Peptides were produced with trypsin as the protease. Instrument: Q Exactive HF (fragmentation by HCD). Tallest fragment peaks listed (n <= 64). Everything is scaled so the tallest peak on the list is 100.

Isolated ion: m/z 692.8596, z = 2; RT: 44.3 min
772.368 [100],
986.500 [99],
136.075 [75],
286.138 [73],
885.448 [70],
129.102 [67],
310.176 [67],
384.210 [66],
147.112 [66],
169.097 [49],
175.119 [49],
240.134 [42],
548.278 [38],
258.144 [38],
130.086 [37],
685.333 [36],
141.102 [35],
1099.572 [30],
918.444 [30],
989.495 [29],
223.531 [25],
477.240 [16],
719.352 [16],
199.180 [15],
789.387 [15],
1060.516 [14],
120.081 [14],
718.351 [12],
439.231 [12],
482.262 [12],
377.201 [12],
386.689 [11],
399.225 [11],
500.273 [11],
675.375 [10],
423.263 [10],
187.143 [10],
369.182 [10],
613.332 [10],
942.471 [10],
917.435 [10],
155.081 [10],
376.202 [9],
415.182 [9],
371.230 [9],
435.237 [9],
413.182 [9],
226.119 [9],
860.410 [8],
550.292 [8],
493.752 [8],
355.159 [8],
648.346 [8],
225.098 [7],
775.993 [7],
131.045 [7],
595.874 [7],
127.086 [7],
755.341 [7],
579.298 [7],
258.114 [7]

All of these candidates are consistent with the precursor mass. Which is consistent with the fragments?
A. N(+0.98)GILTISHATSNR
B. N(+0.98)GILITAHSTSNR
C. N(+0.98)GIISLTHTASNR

A.

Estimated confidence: secure
Matched peaks: y1+ (175.119), y4+ (477.240), y5+ (548.278), y6+ (685.333), y7+ (772.368), y7++ (386.689), y8+ (885.448), y9+ (986.500), y9++ (493.752), y10+ (1099.572), y10++ (550.292), b3+ (286.138), b4+ (399.225), b5+ (500.273), y7-NH3+ (755.341), b5-H2O+ (482.262), a3+ (258.144), a4+ (371.230), internal-SH (225.098), internal-TISH (439.231)